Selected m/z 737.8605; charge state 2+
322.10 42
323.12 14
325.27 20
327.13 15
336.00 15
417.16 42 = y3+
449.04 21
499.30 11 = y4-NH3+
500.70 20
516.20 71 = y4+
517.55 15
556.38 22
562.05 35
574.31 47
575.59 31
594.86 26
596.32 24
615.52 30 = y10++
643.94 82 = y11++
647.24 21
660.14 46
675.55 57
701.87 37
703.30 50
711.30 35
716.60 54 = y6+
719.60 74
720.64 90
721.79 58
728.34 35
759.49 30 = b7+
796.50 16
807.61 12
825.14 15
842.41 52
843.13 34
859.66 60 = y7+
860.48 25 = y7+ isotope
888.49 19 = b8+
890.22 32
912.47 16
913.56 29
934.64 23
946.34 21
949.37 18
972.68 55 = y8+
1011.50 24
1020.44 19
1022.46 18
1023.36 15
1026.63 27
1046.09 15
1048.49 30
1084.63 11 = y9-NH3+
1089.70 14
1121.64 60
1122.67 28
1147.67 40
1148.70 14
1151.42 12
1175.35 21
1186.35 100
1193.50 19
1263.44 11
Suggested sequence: STGQELE(me)EAVQNR
Assignment confidence: 0.85
Could also be: something unlisted, 0.15
Calculated monoisotopic mass: 1473.7059 Da | Mass error: +0.3 ppm | From protein: Annexin A9 (ANXA9, O76027) | Residues: 240-252 | Organism: Homo sapiens | Precursor neutral mass: 1473.706 Da

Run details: The sample was prepared from Homo sapiens. Protease for the digest: trypsin. The fragment scans are low resolution (about ±0.5 m/z).